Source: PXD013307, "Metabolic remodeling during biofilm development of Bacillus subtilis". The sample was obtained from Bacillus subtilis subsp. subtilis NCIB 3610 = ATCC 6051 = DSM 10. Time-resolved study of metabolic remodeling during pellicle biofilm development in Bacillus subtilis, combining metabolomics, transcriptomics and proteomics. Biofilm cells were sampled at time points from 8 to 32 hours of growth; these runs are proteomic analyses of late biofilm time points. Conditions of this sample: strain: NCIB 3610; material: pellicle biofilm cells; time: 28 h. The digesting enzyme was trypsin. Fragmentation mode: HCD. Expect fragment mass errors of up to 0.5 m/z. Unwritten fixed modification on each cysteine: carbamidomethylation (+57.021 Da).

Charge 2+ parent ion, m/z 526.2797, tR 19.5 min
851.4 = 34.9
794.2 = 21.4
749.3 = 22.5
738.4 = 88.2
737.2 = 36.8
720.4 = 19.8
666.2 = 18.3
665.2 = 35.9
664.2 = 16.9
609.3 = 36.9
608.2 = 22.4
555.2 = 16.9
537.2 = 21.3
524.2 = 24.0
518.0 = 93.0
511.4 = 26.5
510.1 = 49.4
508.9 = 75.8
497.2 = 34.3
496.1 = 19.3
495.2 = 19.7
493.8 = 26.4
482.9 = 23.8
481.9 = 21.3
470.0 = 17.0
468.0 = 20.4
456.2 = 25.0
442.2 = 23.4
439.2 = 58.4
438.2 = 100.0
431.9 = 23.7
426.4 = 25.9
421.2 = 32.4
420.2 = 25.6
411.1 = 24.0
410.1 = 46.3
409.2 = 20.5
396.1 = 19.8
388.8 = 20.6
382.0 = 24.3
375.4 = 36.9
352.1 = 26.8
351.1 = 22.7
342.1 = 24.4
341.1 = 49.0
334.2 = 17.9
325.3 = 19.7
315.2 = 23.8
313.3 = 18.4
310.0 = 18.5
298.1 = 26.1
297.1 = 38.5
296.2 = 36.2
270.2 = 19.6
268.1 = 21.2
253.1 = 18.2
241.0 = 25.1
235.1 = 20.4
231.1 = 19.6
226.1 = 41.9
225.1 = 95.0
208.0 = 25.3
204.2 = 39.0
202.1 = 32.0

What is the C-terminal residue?
K, that is, lysine.

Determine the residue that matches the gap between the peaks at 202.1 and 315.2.
Spacing 113.1 -> leucine or isoleucine (L/I), residue mass 113.1.

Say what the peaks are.
202.1 b2+, 204.2 y2+, 297.1 b3-H2O+, 315.2 b3+, 341.1 y3+, 420.2 y4-H2O+, 438.2 y4+, 497.2 b5-H2O+, 537.2 y5+, 608.2 y6+, 737.2 y7+

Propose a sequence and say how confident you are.
NSIEAVPHGK
How sure: almost certain, 99%
Other possibilities: -

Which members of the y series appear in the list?
y2, y3, y4, y5, y6 and y7.

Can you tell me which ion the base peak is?
m/z 438.2: y4+, the last 4 residues (PHGK), charge 1+.

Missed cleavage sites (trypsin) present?
There are none.